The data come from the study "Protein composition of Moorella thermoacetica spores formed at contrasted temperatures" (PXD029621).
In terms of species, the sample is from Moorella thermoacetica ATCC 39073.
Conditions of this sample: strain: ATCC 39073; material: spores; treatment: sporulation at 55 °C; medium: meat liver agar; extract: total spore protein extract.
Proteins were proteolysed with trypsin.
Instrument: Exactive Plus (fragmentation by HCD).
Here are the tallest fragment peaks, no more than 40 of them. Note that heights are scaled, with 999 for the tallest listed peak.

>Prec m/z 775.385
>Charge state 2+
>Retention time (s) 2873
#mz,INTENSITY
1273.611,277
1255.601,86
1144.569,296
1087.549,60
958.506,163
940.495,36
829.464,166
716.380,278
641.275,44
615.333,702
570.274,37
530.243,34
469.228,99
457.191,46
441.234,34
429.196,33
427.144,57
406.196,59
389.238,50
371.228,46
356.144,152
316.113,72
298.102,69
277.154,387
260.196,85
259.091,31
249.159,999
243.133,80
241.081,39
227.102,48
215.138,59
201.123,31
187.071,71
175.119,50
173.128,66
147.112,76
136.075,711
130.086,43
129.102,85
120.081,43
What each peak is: a2 (249.159) | immonium Y (136.075) | y5 (615.333) | b2 (277.154) | y10 (1144.569) | y6 (716.380) | y11 (1273.611) | y7 (829.464) | y8 (958.506) | PEE internal (356.144) | PEEI internal (469.228) | y11-H2O (1255.601) | y1-H2O (129.102) | y2 (260.196) | LE internal (243.133) | y1 (147.112) | EGE internal (316.113) | EG internal (187.071) | EGE-H2O internal (298.102) | y9 (1087.549) | b3 (406.196) | LT internal (215.138) | y3 (389.238) | PE internal (227.102) | y3-H2O (371.228) | TPEE internal (457.191) | y1-NH3 (130.086) | EE-H2O internal (241.081) | y8-H2O (940.495) | ELTP internal (441.234) | LEGE internal (429.196) | EE internal (259.091)
Putative peptide: YLEGEELTPEEIK
Assignment confidence: 99%
Mods: none; Chemical formula: C69H108N14O26; Calculated mass: 1548.7559 Da; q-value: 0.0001; Precursor neutral mass: 1548.755 Da; Order not fixed by the main ion series: Y1-L2, P9-E10